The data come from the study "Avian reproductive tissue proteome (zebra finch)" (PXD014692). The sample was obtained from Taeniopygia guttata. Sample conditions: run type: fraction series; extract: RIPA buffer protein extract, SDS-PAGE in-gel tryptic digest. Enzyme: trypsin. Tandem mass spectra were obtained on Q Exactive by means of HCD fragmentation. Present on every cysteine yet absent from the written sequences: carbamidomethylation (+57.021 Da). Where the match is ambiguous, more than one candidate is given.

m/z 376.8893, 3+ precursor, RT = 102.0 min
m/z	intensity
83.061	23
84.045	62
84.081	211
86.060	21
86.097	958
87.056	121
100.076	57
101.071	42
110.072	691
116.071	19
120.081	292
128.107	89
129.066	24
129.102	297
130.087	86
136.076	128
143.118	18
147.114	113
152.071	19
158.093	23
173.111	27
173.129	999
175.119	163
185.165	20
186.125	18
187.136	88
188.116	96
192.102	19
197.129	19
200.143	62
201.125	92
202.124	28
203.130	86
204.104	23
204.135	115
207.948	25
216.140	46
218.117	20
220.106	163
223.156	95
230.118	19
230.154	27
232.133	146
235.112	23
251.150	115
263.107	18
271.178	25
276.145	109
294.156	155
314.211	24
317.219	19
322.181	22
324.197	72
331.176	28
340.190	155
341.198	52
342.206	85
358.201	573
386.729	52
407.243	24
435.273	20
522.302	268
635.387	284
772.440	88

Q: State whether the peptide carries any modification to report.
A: No, none.

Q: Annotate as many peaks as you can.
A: a2 173.129; imm. L/I 86.097; imm. H 110.072; imm. F 120.081; y5 635.387; y4 522.302; y1 175.119; internal GVH 294.156; internal HL 251.150; internal HL-CO 223.156; b2 201.125; y6 772.440; y6^2+ 386.729; a3 230.154; y2-NH3 271.178; internal LGVH 407.243; y1-NH3 158.093; y3 435.273

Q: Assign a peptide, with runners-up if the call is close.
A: SLGVHLSFIR
Estimated confidence: 0.99

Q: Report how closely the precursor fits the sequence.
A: The calculated value is m/z 376.8890, and the resulting error is +0.8 ppm.

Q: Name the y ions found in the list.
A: y1, y3, y4, y5 and y6.

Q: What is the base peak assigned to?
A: The peak at m/z 173.129 belongs to a2, i.e. the first 2 residues (SL), charge 1+, minus CO.